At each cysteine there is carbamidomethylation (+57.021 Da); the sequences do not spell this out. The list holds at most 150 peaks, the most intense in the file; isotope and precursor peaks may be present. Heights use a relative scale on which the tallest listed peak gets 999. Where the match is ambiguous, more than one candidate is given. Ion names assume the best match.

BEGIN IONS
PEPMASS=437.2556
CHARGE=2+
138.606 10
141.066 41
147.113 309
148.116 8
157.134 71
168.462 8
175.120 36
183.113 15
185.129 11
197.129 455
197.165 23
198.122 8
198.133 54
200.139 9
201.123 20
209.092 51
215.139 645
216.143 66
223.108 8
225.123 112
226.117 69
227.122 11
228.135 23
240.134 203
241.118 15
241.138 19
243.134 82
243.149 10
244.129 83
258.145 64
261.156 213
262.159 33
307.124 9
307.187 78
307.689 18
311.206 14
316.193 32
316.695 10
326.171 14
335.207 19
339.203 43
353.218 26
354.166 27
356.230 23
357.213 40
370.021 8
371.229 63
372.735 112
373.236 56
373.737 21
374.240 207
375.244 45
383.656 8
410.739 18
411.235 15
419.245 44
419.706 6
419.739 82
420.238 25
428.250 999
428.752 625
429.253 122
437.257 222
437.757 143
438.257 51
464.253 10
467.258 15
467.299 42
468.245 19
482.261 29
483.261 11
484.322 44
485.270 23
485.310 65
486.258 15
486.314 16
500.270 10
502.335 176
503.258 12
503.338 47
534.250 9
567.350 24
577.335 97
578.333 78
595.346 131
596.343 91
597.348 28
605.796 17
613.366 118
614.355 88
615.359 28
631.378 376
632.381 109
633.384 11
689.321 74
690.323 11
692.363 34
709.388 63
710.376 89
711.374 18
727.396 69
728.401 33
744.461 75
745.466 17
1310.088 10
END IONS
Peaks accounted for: 147.11 = y1, 148.12 = y1 iso1, 200.14 = int LN-CO, 215.14 = a2, 216.14 = a2 iso1, 225.12 = b2-H2O, 228.14 = int LN, 240.13 = int EK-H2O, 241.14 = int EK-H2O iso1, 243.13 = b2, 244.13 = y2-NH3, 258.15 = int EK, 261.16 = y2, 262.16 = y2 iso1, 316.19 = y5 2+, 316.70 = y5 2+ iso1, 353.22 = int LEK-H2O, 354.17 = b3-H2O, 356.23 = y3-H2O, 357.21 = y3-NH3, 371.23 = int LEK, 372.74 = y6 2+, 373.24 = y6 2+ iso1, 373.74 = y6 2+ iso2, 374.24 = y3, 375.24 = y3 iso1, 428.25 = precursor-H2O 2+, 428.75 = precursor-H2O 2+ iso1, 429.25 = precursor-H2O 2+ iso2, 437.26 = precursor 2+, 437.76 = precursor 2+ iso1, 438.26 = precursor 2+ iso2, 482.26 = b4-H2O, 483.26 = b4-H2O iso1, 484.32 = y4-H2O, 485.27 = int EKLN, 485.31 = y4-NH3, 486.31 = y4-NH3 iso1, 500.27 = b4, 502.34 = y4, 503.34 = y4 iso1, 595.35 = b5-H2O, 614.36 = y5-NH3, 615.36 = y5-NH3 iso1, 631.38 = y5, 632.38 = y5 iso1, 633.38 = y5 iso2, 709.39 = b6-H2O, 710.38 = b6-NH3, 711.37 = b6-NH3 iso1, 727.40 = b6, 728.40 = b6 iso1, 744.46 = y6, 745.47 = y6 iso1
Likeliest peptide: ELEKLNK
Estimated confidence: 0.99
Not ruled out: none
Modifications: none
Calculated mass: 872.4967 Da
Precursor mass error: -0.1 ppm
Share of listed intensity explained: 75%
Cleavages seen: 6 of 6
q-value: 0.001
Observed mass: 872.497 Da
Stretches of unproven order: none

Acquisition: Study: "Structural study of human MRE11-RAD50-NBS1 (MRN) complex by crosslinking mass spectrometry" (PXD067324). Species: Homo sapiens. Sample conditions: material: purified recombinant MRN complex with ATM and DNA; strain: Expi293F (expression host); treatment: BS3 crosslinking with 80 bp dsDNA, ATP and ATM; extract: in-gel trypsin digest. Protein digestion was performed with trypsin. The instrument in this experiment was Orbitrap Exploris 480. Where isotope peaks gave a fragment's charge, it was converted to its singly charged m/z.